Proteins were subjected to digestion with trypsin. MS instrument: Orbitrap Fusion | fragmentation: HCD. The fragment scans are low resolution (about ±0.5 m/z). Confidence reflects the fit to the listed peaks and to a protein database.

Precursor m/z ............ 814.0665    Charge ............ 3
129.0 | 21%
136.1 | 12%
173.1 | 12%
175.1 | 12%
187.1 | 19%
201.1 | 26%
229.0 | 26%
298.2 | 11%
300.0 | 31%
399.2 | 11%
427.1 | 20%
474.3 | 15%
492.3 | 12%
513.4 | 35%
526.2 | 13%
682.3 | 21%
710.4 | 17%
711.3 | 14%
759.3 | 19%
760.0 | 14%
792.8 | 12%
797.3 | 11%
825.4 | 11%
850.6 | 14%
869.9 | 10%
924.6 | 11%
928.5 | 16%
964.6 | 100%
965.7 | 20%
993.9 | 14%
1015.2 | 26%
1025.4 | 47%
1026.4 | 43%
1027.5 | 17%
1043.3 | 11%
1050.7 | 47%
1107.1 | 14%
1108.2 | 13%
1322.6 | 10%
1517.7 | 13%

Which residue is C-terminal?
R = arginine.

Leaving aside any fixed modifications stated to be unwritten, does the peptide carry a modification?
Nope.

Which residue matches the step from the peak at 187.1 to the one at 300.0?
Here the gap is 112.9, a match for leucine or isoleucine (L/I) with its residue mass of 113.1.

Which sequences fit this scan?
GEIVPAEEVPPPTVPMDYSWAR [confident]

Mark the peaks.
m/z 136.1: Y immonium
m/z 175.1: y1
m/z 187.1: b2
m/z 229.0: y2-NH3
m/z 300.0: b3
m/z 399.2: b4
m/z 513.4: y8++
m/z 682.3: y5
m/z 710.4: y12++
m/z 759.3: y13++
m/z 797.3: y6
m/z 825.4: b8
m/z 924.6: b9
m/z 928.5: y7 or y16-H2O++
m/z 1025.4: y8
m/z 1322.6: y11

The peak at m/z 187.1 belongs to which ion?
The peak at m/z 187.1 is assigned to b2, which represents the first 2 residues (GE), charge 1+.

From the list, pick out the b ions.
b2, b3, b4, b8 and b9.

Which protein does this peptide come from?
ATP-citrate synthase (acly.L, A0A8J0TTH1), residues 809 to 830 (other genes whose proteins hold it: 3).

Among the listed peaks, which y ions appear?
y1, y5, y6, y8, y11, y12 and y13.